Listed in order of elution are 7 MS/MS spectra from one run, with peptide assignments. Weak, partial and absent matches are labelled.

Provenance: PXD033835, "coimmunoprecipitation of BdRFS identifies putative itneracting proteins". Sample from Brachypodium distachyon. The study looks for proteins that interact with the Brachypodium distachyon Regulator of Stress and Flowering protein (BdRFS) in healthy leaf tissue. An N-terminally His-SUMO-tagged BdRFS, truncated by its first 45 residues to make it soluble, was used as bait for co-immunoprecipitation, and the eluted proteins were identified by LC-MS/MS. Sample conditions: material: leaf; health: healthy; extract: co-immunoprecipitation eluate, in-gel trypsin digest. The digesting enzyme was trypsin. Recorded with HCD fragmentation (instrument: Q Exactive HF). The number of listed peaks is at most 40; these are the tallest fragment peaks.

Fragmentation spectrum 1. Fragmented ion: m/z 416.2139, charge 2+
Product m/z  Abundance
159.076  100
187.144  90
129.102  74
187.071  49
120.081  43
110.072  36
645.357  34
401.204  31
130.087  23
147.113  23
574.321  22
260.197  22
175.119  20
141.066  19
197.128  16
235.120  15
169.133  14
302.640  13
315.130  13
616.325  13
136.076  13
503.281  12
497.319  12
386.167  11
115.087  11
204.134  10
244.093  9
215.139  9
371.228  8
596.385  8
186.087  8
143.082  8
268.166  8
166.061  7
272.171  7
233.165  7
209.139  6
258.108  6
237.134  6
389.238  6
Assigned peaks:
y1 +K: 147.113
y2 +L: 260.197
y3 +E: 389.238
y4 +N: 503.281
y5 +A: 574.321
y6 +A: 645.357
b2 +DA: 187.071
b3 +A: 258.108
y1-H2O: 129.102
y1-NH3: 130.087
y3-H2O: 371.228
a2: 159.076
internal-ANE: 315.130
internal-AANE: 386.167
ID: DAAANELK
Est. probability: 98%
Lower-ranked matches: none found
Modifications: none; Formula: C34H58N10O14; Calculated monoisotopic mass: 830.4134 Da; Residues whose order the peaks leave open: D1-A2

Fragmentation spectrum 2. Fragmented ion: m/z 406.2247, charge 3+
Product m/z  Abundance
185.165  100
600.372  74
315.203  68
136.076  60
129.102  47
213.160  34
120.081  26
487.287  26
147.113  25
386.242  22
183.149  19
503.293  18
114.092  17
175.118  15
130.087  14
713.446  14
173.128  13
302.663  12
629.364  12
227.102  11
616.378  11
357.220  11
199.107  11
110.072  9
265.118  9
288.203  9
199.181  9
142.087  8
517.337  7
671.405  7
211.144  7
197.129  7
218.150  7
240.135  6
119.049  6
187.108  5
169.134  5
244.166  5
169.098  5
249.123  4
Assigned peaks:
y1 +K: 147.113
y5: 629.364
b2 +LP: 211.144
y1-H2O: 129.102
y1-NH3: 130.087
y3-NH3: 386.242
a2: 183.149
Imm-F: 120.081
ID: LPEFTPEQKK
Est. probability: 65%
Lower-ranked matches: another sequence or form (confidence 35%)

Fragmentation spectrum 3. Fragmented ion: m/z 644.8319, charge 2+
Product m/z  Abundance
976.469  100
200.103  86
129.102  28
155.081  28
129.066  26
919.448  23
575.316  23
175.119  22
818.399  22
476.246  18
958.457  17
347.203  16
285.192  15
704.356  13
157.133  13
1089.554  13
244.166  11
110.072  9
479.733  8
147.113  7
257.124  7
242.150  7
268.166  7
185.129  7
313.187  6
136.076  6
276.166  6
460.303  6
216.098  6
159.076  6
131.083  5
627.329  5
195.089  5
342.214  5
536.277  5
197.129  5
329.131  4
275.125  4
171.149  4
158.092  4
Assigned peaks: none
ID: unidentified

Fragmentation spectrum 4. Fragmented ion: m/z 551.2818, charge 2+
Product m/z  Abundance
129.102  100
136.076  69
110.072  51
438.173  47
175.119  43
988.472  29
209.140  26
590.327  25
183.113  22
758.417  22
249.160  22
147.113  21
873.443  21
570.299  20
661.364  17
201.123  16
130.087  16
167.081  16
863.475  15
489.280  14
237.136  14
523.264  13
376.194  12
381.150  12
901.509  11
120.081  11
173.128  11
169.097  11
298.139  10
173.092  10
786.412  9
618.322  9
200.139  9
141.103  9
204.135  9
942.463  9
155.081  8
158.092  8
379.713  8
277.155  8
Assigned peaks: none
ID: unidentified

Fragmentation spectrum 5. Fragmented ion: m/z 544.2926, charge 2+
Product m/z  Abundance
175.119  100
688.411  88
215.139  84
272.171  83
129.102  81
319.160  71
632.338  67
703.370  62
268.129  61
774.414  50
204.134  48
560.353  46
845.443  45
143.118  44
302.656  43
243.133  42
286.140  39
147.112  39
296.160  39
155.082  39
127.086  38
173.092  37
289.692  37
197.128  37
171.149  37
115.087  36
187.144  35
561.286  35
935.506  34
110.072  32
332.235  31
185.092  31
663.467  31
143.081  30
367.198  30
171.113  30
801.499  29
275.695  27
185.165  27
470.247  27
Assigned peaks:
y1 +R: 175.119
y6: 632.338
y7 +A: 703.370
y8 +A: 774.414
y9 +A: 845.443
b2 +EL: 243.133
b3-H2O: 296.160
b4-H2O: 367.198
a2: 215.139
ID: ELAAAAASVER
Est. probability: 95%
Lower-ranked matches: none found
Modifications: none; Formula: C45H78N14O17; Calculated monoisotopic mass: 1086.5669 Da; Residues whose order the peaks leave open: E1-L2, A6-E10

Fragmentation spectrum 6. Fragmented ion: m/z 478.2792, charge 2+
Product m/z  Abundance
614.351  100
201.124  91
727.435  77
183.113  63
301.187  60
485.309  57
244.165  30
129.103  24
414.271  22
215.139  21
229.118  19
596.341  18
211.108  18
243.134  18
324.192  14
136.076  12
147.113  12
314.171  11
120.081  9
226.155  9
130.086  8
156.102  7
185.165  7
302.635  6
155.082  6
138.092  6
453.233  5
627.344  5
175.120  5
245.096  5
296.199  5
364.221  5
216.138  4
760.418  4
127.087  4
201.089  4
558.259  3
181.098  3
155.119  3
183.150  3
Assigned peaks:
y1 +K: 147.113
y2 +P: 244.165
y3 +G: 301.187
y4 +L: 414.271
y5 +A: 485.309
y6 +E: 614.351
y7 +I: 727.435
y7 2+: 364.221
b2 +EV: 229.118
y1-H2O: 129.103
y1-NH3: 130.086
y2-H2O: 226.155
y6-H2O: 596.341
b2-H2O: 211.108
b3-H2O: 324.192
b4-H2O: 453.233
a2: 201.124
internal-GP-CO: 127.087
internal-GP: 155.082
internal-EA: 201.089
internal-IE-CO: 215.139
internal-IE: 243.134
internal-IEA: 314.171
ID: EVIEALGPK
Est. probability: 99%
Lower-ranked matches: none found
Modifications: none; Formula: C43H74N10O14; Calculated monoisotopic mass: 954.5386 Da; Residues whose order the peaks leave open: E1-V2

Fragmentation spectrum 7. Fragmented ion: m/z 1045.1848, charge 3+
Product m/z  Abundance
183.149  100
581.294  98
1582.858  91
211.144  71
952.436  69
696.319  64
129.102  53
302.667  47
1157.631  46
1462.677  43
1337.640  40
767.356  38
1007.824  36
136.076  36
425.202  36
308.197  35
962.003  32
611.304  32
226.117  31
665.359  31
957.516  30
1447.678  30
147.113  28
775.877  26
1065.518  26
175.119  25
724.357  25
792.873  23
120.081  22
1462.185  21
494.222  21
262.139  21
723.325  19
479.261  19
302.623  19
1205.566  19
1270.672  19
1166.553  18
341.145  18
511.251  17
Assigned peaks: none
ID: not identified